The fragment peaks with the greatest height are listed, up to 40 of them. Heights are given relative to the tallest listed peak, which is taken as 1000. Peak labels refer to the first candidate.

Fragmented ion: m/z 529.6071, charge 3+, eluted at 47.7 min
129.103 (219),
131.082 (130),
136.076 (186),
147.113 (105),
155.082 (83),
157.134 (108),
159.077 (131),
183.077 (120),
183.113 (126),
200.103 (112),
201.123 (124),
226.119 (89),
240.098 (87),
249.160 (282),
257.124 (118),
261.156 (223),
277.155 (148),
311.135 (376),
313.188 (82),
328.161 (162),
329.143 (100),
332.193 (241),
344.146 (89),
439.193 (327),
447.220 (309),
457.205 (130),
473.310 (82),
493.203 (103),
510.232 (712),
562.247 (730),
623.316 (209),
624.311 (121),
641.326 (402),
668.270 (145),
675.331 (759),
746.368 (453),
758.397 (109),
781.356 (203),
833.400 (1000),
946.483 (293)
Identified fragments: y1-H2O+ 129.10, y2++ 131.08, y1+ 147.11, internal SA 159.08, b2-H2O+ 183.08, internal IS-H2O 183.11, internal AQ 200.10, internal IS 201.12, internal QQ 257.12, y2+ 261.16, b3-H2O+ 311.14, internal QAI 313.19, internal AQQ 328.16, b3+ 329.14, y3+ 332.19, internal LDD 344.15, b4-H2O+ 439.19, y4+ 447.22, b4+ 457.21, b5-H2O+ 510.23, y5+ 562.25, b6-H2O+ 623.32, b6+ 641.33, y6+ 675.33, y7+ 746.37, y8+ 833.40, y9+ 946.48
Proposed peptide: EAQQAIISALDDANK [99%]
Modifications: none | Elemental formula: C66H111N19O26 | Theoretical neutral mass: 1585.7948 Da | Mass error: +3.0 ppm | Explained intensity: 82% | Bond coverage: 11 of 14 | Species: Homo sapiens | Measured neutral mass: 1585.799 Da | Residues whose order the peaks leave open: E1-Q3, A5-I6

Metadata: The biological material was derived from Homo sapiens. Fragmentation was done with HCD.